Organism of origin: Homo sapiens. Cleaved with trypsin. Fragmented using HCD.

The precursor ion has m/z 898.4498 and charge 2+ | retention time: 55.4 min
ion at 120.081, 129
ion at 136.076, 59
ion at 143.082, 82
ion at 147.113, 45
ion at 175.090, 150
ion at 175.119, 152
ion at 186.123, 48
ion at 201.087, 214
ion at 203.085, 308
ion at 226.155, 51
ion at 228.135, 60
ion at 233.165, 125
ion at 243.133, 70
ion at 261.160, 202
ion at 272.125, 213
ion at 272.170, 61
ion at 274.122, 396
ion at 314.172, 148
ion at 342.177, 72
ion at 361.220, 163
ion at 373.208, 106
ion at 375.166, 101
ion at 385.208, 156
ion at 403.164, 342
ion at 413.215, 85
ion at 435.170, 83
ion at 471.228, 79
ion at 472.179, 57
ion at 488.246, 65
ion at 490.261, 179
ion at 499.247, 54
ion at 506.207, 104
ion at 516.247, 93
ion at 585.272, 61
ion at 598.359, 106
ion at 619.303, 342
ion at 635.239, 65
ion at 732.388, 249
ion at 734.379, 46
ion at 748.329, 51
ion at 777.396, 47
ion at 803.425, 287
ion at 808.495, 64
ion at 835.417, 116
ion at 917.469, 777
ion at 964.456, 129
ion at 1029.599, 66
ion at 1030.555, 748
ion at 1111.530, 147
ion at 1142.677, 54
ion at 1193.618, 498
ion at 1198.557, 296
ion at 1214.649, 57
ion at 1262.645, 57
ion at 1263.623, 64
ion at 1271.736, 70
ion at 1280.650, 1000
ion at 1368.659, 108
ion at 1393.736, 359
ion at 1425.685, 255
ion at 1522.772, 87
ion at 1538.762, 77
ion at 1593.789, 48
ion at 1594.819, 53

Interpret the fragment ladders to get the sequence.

Given a precursor m/z of 898.4498 and a charge of 2+, the neutral mass equals 1794.885 Da.

The y ladder begins at 19.018 (water plus a proton) and is read from the C-terminus:
y1 175.119: +156.101 = R
y3 361.220: +186.101 = maybe S + V; order not shown
y4 490.261: +129.041 = E
y5 619.303: +129.042 = E
y6 732.388: +113.085 = L/I
y7 803.425: +71.037 = A
y8 917.469: +114.044 = N
y9 1030.555: +113.086 = L/I
y10 1193.618: +163.063 = Y
y11 1280.650: +87.032 = S
y12 1393.736: +113.086 = L/I
y13 1522.772: +129.036 = E
From the last y ion up to MH+: 273.12 = maybe C(+57.02) + L/I, or S + W; order not shown

With a proton (1.007) as the starting point, the b ladder from the N-terminus reads:
b2 203.085: +202.078 = maybe A + M, or D + S, or T + T; order not shown
b3 274.122: +71.037 = A
b4 403.164: +129.042 = E
b5 516.247: +113.083 = L/I

Result: <gap 202.078>AELSYLNALEE<gap 186.101>R, incomplete where a mass is shown. L stands for leucine or isoleucine, which have the same mass.

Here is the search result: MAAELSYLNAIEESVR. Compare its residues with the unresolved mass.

202.078: MA, 202.078 by calculation
186.101: SV, 186.100 by calculation
Whole peptide: calculated 1794.882 Da, measured 1794.885.

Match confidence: almost certain
Identified fragments: 1280.650 [y11]; 917.469 [y8]; 1030.555 [y9]; 1193.618 [y10]; 274.122 [b3]; 1393.736 [y12]; 619.303 [y5]; 403.164 [b4]; 203.085 [b2]; 803.425 [y7]; 732.388 [y6]; 201.087 [internal-AE]; 272.125 [internal-AAE]; 490.261 [y4]; 361.220 [y3]; 385.208 [internal-AAEL]; 175.119 [y1]; 175.090 [a2]; 314.172 [internal-AEL]; 516.247 [b5]; 1522.772 [y13]; 143.082 [internal-AA]; 243.133 [internal-EL]; 1263.623 [y11-NH3]; 585.272 [b6-H2O]; 228.135 [internal-LN]; 136.076 [Imm-Y]; 1262.645 [y11-H2O]; 748.329 [b7-H2O]